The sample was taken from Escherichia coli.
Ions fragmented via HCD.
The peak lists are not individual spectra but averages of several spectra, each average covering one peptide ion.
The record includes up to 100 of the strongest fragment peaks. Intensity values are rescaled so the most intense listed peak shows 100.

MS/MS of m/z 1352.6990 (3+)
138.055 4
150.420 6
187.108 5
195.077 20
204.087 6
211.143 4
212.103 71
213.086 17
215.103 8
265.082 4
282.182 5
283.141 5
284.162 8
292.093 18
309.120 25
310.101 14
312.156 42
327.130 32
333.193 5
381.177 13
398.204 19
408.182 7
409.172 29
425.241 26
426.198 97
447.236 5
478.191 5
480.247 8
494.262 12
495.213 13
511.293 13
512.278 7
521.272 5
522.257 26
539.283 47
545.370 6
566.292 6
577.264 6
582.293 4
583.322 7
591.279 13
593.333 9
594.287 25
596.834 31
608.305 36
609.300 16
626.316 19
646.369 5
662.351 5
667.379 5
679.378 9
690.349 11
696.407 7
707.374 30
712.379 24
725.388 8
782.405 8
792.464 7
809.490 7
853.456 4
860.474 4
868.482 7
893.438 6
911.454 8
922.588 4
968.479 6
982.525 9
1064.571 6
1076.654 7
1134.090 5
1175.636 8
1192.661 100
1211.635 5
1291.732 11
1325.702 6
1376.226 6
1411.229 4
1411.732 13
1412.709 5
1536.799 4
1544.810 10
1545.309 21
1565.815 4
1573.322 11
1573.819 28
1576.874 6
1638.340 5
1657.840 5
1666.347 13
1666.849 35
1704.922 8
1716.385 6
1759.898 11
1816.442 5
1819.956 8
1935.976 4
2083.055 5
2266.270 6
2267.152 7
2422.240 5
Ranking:
1) NPDVLSVGEGPGIATNIGVALFDDEGNLVPINRPPANWK: 99%
Mods: none
Molecular formula: C181H283N49O57
Calculated monoisotopic mass: 4055.0752 Da
Backbone bonds with an ion: 20 of 38
Organism: Escherichia coli
Order not shown by the fragments: N1-P2, P11-I13, A14-I17, G18-D23, E25-L28, P30-I31, P34-A36, W38-K39
Peak labels:
1192.661  y10
426.198  b4
212.103  b2
539.283  b5
312.156  int(PDV)
608.305  b6-H2O
1666.849  y32^2+i
327.130  b3
596.834  y10^2
707.374  b7-H2O
409.172  b4-NH3
1573.819  y30^2+i
425.241  int(PDVL)
522.257  b5-NH3
309.120  b3-H2O
712.379  y6
1545.309  y29^2+i
195.077  b2-NH3
626.316  b6
398.204  a4
213.086  int(PD)
609.300  b6-H2O+i
310.101  b3-NH3
1666.347  y32^2
511.293  a5
1411.732  y26^2+i
1291.732  y11
1573.322  y30^2
1544.810  y29^2
982.525  y8
1175.636  y10-NH3
911.454  b9
1819.956  y16
215.103  int(DV)
1704.922  y15
725.388  b7
782.405  b8
868.482  y7
512.278  int(PDVLS)
968.479  b10
893.438  b9-H2O
646.369  y11^2
2422.240  y22
1657.840  y32-NH3^2
187.108  int(SV)
333.193  y2
447.236  y3
1211.635  y22^2
283.141  int(PAN)
521.272  b5-H2O
1411.229  y26^2
211.143  int(PI)